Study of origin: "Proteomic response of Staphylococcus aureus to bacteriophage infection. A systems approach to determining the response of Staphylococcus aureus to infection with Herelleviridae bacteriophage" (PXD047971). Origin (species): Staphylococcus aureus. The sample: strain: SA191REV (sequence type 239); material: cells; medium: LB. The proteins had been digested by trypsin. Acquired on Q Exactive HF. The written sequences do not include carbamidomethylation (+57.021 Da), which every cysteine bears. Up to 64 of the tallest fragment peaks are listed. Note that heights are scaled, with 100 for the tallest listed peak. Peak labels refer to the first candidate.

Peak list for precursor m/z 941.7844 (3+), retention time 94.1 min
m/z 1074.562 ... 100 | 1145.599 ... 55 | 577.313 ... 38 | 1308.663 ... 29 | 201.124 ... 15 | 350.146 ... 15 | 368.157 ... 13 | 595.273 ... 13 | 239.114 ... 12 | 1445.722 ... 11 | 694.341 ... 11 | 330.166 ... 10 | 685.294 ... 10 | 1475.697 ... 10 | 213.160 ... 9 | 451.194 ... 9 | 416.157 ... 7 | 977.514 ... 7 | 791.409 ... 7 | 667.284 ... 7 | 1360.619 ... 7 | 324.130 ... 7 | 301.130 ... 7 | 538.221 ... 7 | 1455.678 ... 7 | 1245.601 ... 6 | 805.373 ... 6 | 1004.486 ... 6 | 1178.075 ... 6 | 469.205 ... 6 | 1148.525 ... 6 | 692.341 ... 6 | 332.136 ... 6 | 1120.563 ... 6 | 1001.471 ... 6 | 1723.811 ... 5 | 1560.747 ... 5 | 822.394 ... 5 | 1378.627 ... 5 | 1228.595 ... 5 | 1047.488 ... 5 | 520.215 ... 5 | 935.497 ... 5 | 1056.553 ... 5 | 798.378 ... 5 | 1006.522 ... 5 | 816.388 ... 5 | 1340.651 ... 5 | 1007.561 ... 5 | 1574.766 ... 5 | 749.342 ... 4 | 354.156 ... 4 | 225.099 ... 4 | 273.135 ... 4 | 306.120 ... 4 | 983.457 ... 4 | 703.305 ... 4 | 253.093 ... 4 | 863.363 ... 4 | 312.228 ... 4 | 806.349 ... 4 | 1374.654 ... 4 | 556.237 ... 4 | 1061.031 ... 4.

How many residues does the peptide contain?
26 residues.

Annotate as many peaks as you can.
{"y5": 577.313, "y6 +D": 692.341, "y7 +V": 791.409, "y9 +SV": 977.514, "y10 +P": 1074.562, "y11 +A": 1145.599, "y12 +Y": 1308.663, "y13 +H": 1445.722, "y14 +D": 1560.747, "y15 +Y": 1723.811, "y19++": 1004.486, "y20++ +L": 1061.031, "y22++ +SF": 1178.075, "y23++ +T": 1228.595, "b3 +ETH": 368.157, "b4 +T": 469.205, "b5 +S": 556.237, "b6 +F": 703.305, "b7 +L": 816.388, "b10 +GAG": 1001.471, "b13 +VYD": 1378.627, "y10-H2O": 1056.553, "b3-H2O": 350.146, "b4-H2O": 451.194, "b5-H2O": 538.221, "b6-H2O": 685.294, "b7-H2O": 798.378, "b10-H2O": 983.457, "b12-H2O": 1245.601, "b13-H2O": 1360.619, "b14-H2O++": 749.342, "internal DH-CO": 225.099, "internal TH": 239.114, "internal DH": 253.093, "internal HY-CO": 273.135, "internal HY": 301.130, "internal YDH": 416.157}

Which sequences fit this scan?
ETHTSFLGAGVYDHYAPSVVDAMISR
How sure: firm
Close rivals: none
Looks chimeric with: TVEVDGYNAIQVGFEDK [z=2] - b2 201.124, b3 330.166, y5 595.273, y6 694.341, y9 1006.522, y10 1120.563, y12 1340.651, y13 1455.678